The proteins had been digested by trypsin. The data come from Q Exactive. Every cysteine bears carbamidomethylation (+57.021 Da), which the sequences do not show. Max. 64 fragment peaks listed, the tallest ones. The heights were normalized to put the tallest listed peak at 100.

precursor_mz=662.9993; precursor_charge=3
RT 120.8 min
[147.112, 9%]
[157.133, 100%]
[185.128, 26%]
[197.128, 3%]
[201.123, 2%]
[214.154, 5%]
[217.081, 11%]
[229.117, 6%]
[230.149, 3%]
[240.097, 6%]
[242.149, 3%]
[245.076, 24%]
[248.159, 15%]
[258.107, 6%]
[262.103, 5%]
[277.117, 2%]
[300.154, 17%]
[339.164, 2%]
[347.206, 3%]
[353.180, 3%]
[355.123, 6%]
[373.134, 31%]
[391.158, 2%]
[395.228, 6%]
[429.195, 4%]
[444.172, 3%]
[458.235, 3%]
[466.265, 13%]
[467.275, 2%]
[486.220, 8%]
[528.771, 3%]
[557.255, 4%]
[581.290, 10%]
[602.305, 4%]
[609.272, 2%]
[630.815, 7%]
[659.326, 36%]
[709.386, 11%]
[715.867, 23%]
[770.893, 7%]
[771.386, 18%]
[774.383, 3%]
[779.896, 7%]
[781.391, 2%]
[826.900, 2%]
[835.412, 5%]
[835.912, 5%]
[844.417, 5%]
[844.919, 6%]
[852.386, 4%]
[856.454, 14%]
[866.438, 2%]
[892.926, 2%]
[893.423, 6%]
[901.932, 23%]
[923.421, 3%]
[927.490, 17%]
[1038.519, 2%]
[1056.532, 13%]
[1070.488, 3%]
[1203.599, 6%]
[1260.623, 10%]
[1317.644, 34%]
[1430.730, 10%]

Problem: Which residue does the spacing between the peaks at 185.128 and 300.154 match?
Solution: The step is 115.026; aspartate (D) has residue mass 115.027 and matches it.

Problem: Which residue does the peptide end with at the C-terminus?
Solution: The residue is lysine (K).

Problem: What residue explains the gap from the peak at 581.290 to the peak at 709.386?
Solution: Delta = 128.096; match: lysine (K) (residue mass 128.095).

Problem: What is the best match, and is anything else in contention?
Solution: AIDEQLGGFEAFKDAFTK
Conf.: 99%
Other candidates: -

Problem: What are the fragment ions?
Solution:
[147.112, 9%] [y1]
[157.133, 100%] [a2]
[185.128, 26%] [b2]
[197.128, 3%] [?]
[201.123, 2%] [int. ID-28]
[214.154, 5%] [int. QL-28]
[217.081, 11%] [int. DE-28]
[229.117, 6%] [int. ID]
[230.149, 3%] [y2-18]
[240.097, 6%] [int. EQ-18]
[242.149, 3%] [int. QL]
[245.076, 24%] [int. DE]
[248.159, 15%] [y2]
[258.107, 6%] [int. EQ]
[262.103, 5%] [?]
[277.117, 2%] [int. FE]
[300.154, 17%] [b3]
[339.164, 2%] [?]
[347.206, 3%] [int. AFK]
[353.180, 3%] [?]
[355.123, 6%] [int. DEQ-18]
[373.134, 31%] [int. DEQ]
[391.158, 2%] [int. GGFE]
[395.228, 6%] [y3]
[429.195, 4%] [b4]
[444.172, 3%] [?]
[458.235, 3%] [?]
[466.265, 13%] [y4]
[467.275, 2%] [?]
[486.220, 8%] [int. IDEQ]
[528.771, 3%] [y9^2]
[557.255, 4%] [b5]
[581.290, 10%] [y5]
[602.305, 4%] [y10^2]
[609.272, 2%] [?]
[630.815, 7%] [y11^2]
[659.326, 36%] [y12^2]
[709.386, 11%] [y6]
[715.867, 23%] [y13^2]
[770.893, 7%] [y14-18^2]
[771.386, 18%] [y14-17^2]
[774.383, 3%] [?]
[779.896, 7%] [y14^2]
[781.391, 2%] [?]
[826.900, 2%] [?]
[835.412, 5%] [y15-18^2]
[835.912, 5%] [y15-17^2]
[844.417, 5%] [y15^2]
[844.919, 6%] [y15^2+i]
[852.386, 4%] [?]
[856.454, 14%] [y7]
[866.438, 2%] [?]
[892.926, 2%] [y16-18^2]
[893.423, 6%] [y16-17^2]
[901.932, 23%] [y16^2]
[923.421, 3%] [?]
[927.490, 17%] [y8]
[1038.519, 2%] [y9-18]
[1056.532, 13%] [y9]
[1070.488, 3%] [?]
[1203.599, 6%] [y10]
[1260.623, 10%] [y11]
[1317.644, 34%] [y12]
[1430.730, 10%] [y13]

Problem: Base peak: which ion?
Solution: m/z 157.133 is identified as a2, representing the first 2 residues (AI), charge 1+, minus CO.

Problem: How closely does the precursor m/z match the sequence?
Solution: By calculation the m/z is 662.9984, which means an error of +1.3 ppm.